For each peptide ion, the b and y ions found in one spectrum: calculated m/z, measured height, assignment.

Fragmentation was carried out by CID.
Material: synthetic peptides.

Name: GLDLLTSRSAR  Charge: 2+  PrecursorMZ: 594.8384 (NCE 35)
- 171.113(1) [b2]
- 175.119(2) [y1]
- 246.156(2) [y2]
- 286.140(9) [b3]
- 288.664(1) [y5(2+)]
- 333.188(4) [y3]
- 395.730(2) [y7(2+)]
- 399.224(6) [b4]
- 428.748(1) [b8(2+)]
- 452.272(100) [y8(2+)]
- 472.264(5) [b9(2+)]
- 489.289(1) [y4]
- 507.783(1) [b10(2+)]
- 509.786(6) [y9(2+)]
- 512.308(3) [b5]
- 566.328(15) [y10(2+)]
- 576.321(10) [y5]
- 613.356(1) [b6]
- 677.369(3) [y6]
- 700.388(1) [b7]
- 790.453(2) [y7]
- 856.489(4) [b8]
- 903.537(1) [y8]
- 943.521(3) [b9]
- 1014.558(11) [b10]
- 1018.564(1) [y9]

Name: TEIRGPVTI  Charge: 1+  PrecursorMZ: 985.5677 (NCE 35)
- 332.218(1) [y3]
- 344.182(1) [b3]
- 429.271(1) [y4]
- 486.292(1) [y5]
- 500.283(11) [b4]
- 557.304(2) [b5]
- 642.393(10) [y6]
- 654.357(1) [b6]
- 753.425(1) [b7]
- 755.477(100) [y7]
- 854.473(4) [b8]
- 884.520(1) [y8]

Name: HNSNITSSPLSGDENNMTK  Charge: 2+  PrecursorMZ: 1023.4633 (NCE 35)
- 339.141(1) [b3]
- 379.201(1) [y3]
- 453.184(5) [b4]
- 493.244(4) [y4]
- 498.209(1) [y9(2+)]
- 566.268(22) [b5]
- 598.289(1) [b12(2+)]
- 607.287(9) [y5]
- 646.793(1) [y12(2+)]
- 655.802(1) [b13(2+)]
- 667.316(16) [b6]
- 690.309(1) [y13(2+)]
- 720.323(2) [b14(2+)]
- 736.329(44) [y6]
- 754.348(16) [b7]
- 797.375(2) [y15(2+)]
- 834.366(5) [b16(2+)]
- 841.380(36) [b8]
- 851.356(5) [y7]
- 897.912(1) [y17(2+)]
- 899.887(5) [b17(2+)]
- 908.378(19) [y8]
- 938.433(2) [b9]
- 950.411(1) [b18(2+)]
- 954.934(8) [y18(2+)]
- 995.410(35) [y9]
- 1051.517(21) [b10]
- 1108.494(5) [y10]
- 1138.549(13) [b11]
- 1195.570(2) [b12]
- 1205.547(100) [y11]
- 1292.579(37) [y12]
- 1310.597(31) [b13]
- 1379.611(38) [y13]
- 1439.640(12) [b14]
- 1480.658(60) [y14]
- 1553.683(3) [b15]
- 1593.742(8) [y15]
- 1667.726(2) [b16]
- 1707.785(7) [y16]
- 1794.817(31) [y17]
- 1798.766(6) [b17]
- 1899.814(4) [b18]
- 1908.860(4) [y18]

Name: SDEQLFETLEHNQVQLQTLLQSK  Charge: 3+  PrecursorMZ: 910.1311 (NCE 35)
- 332.109(4) [b3]
- 345.213(10) [y6(2+)]
- 362.203(15) [y3]
- 409.243(4) [y7(2+)]
- 460.167(13) [b4]
- 475.287(40) [y4]
- 573.251(26) [b5]
- 579.348(5) [y10(2+)]
- 588.372(28) [y5]
- 643.377(5) [y11(2+)]
- 665.302(4) [b11(2+)]
- 689.419(65) [y6]
- 700.399(6) [y12(2+)]
- 720.320(18) [b6]
- 722.323(24) [b12(2+)]
- 786.352(86) [b13(2+)]
- 817.478(70) [y7]
- 833.450(36) [y14(2+)]
- 835.886(91) [b14(2+)]
- 849.362(23) [b7]
- 889.992(28) [y15(2+)]
- 899.916(38) [b15(2+)]
- 930.562(61) [y8]
- 940.515(35) [y16(2+)]
- 950.410(11) [b8]
- 956.458(77) [b16(2+)]
- 1005.037(84) [y17(2+)]
- 1020.487(66) [b17(2+)]
- 1058.620(100) [y9]
- 1063.494(18) [b9]
- 1071.011(38) [b18(2+)]
- 1157.689(41) [y10]
- 1192.537(16) [b10]
- 1199.142(26) [y20(2+)]
- 1263.664(13) [y21(2+)]
- 1285.747(3) [y11]
- 1291.640(44) [b22(2+)]
- 1321.177(3) [y22(2+)]
- 1329.596(7) [b11]
- 1399.790(2) [y12]
- 1443.639(5) [b12]
- 1536.849(1) [y13]
- 1571.697(7) [b13]
- 1665.892(1) [y14]
- 1670.766(10) [b14]
- 1798.824(3) [b15]
- 1911.908(2) [b16]

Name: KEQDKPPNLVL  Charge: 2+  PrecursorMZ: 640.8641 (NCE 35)
- 231.170(2) [y2]
- 258.145(5) [b2]
- 315.166(1) [b5(2+)]
- 344.254(1) [y3]
- 386.203(5) [b3]
- 390.753(1) [y7(2+)]
- 412.219(3) [b7(2+)]
- 448.266(3) [y8(2+)]
- 458.297(2) [y4]
- 469.241(6) [b8(2+)]
- 501.230(32) [b4]
- 512.295(16) [y9(2+)]
- 525.783(32) [b9(2+)]
- 555.350(5) [y5]
- 575.317(100) [b10(2+)]
- 576.817(5) [y10(2+)]
- 629.325(43) [b5]
- 652.403(51) [y6]
- 726.378(3) [b6]
- 780.498(23) [y7]
- 823.431(2) [b7]
- 895.525(14) [y8]
- 937.474(3) [b8]
- 1023.583(8) [y9]
- 1050.558(5) [b9]
- 1149.626(1) [b10]
- 1152.626(23) [y10]

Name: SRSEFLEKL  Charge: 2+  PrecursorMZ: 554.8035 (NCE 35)
- 244.140(1) [b2]
- 260.197(14) [y2]
- 304.145(1) [b5(2+)]
- 325.200(1) [y5(2+)]
- 331.172(1) [b3]
- 360.687(1) [b6(2+)]
- 389.239(4) [y3]
- 425.209(1) [b7(2+)]
- 433.237(1) [y7(2+)]
- 460.215(8) [b4]
- 489.256(4) [b8(2+)]
- 502.324(2) [y4]
- 511.287(1) [y8(2+)]
- 607.283(10) [b5]
- 649.392(5) [y5]
- 720.367(43) [b6]
- 778.435(1) [y6]
- 849.410(100) [b7]
- 865.467(2) [y7]
- 977.505(8) [b8]

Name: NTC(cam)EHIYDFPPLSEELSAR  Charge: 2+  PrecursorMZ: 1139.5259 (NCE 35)
- 333.188(1) [y3]
- 376.129(1) [b3]
- 446.272(3) [y4]
- 501.267(1) [y9(2+)]
- 505.171(1) [b4]
- 575.315(4) [y5]
- 623.327(1) [y11(2+)]
- 639.266(1) [b10(2+)]
- 642.230(14) [b5]
- 680.841(1) [y12(2+)]
- 687.793(1) [b11(2+)]
- 704.357(2) [y6]
- 744.335(1) [b12(2+)]
- 755.314(26) [b6]
- 762.372(1) [y13(2+)]
- 791.389(7) [y7]
- 852.372(1) [b14(2+)]
- 887.444(9) [y15(2+)]
- 904.473(2) [y8]
- 916.893(1) [b15(2+)]
- 918.377(12) [b7]
- 951.965(2) [y16(2+)]
- 973.435(1) [b16(2+)]
- 1001.526(16) [y9]
- 1033.404(47) [b8]
- 1098.579(100) [y10]
- 1180.473(39) [b9]
- 1245.647(72) [y11]
- 1277.526(14) [b10]
- 1360.674(23) [y12]
- 1374.578(1) [b11]
- 1487.662(4) [b12]
- 1523.738(52) [y13]
- 1574.694(1) [b13]
- 1636.822(12) [y14]
- 1703.737(2) [b14]
- 1773.881(3) [y15]
- 1832.780(1) [b15]
- 1902.923(1) [y16]
- 1945.864(1) [b16]